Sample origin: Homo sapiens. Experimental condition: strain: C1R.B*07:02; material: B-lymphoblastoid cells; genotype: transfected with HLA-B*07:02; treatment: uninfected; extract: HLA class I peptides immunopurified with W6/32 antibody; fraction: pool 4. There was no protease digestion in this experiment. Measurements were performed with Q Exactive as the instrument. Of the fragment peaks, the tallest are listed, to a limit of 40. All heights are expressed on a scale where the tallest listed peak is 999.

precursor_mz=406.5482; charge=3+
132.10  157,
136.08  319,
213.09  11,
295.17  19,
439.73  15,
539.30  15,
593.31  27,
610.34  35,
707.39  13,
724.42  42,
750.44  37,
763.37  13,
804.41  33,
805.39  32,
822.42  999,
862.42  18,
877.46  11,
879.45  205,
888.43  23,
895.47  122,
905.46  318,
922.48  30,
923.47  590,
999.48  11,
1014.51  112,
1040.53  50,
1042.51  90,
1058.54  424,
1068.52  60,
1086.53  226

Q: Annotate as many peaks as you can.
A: y1 132.10 | imm. Y 136.08 | int PD 213.09 | y2 295.17 | b4 539.30 | b5-NH3 593.31 | b5 610.34 | b6 707.39 | b7-H2O 804.41 | b7-NH3 805.39 | b7 822.42 | a8 895.47 | b8-H2O 905.46 | b8 923.47 | a9 1058.54 | b9-H2O 1068.52 | b9 1086.53

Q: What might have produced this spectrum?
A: RPREAPDTYL (99%)

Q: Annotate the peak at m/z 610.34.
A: That peak, m/z 610.34, is b5: the first 5 residues (RPREA), charge 1+.

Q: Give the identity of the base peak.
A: The signal at m/z 822.42 corresponds to b7, namely the first 7 residues (RPREAPD), charge 1+.

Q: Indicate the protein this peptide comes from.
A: NF-kappa-B inhibitor beta (NFKBIB, Q15653), residues 153 to 162.